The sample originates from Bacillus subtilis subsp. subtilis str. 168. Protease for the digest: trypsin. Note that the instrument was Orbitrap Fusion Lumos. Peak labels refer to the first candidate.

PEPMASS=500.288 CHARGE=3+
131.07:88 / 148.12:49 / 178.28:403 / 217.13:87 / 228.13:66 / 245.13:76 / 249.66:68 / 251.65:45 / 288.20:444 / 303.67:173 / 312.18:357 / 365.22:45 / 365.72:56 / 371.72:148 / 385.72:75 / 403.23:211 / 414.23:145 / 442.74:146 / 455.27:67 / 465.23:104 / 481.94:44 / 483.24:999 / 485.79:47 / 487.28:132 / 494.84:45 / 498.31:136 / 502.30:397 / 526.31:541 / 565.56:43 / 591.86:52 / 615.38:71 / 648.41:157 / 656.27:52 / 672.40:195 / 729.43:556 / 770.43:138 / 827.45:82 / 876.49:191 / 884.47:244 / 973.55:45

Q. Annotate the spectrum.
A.
| m/z | ion |
|---|---|
| 288.20 | y2 +IR |
| 403.23 | y3 +D |
| 502.30 | y4 +V |
| 251.65 | y4²⁺ |
| 615.38 | y5 +L |
| 672.40 | y6 +G |
| 729.43 | y7 +G |
| 365.22 | y7²⁺ |
| 876.49 | y8 +F |
| 973.55 | y9 +P |
| 487.28 | y9²⁺ |
| 455.27 | b4 |
| 526.31 | b5 +A |
| 312.18 | b6²⁺ +P |
| 770.43 | b7 +F |
| 385.72 | b7²⁺ |
| 827.45 | b8 +G |
| 414.23 | b8²⁺ |
| 884.47 | b9 +G |
| 442.74 | b9²⁺ |
| 303.67 | b6-NH3²⁺ |
| 498.31 | a5 |
| 217.13 | int(PF-CO) |
| 228.13 | int(GGL) |
| 245.13 | int(PF) |

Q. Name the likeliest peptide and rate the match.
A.
1. LRGQAPFGGLVDIR (prob. 99%)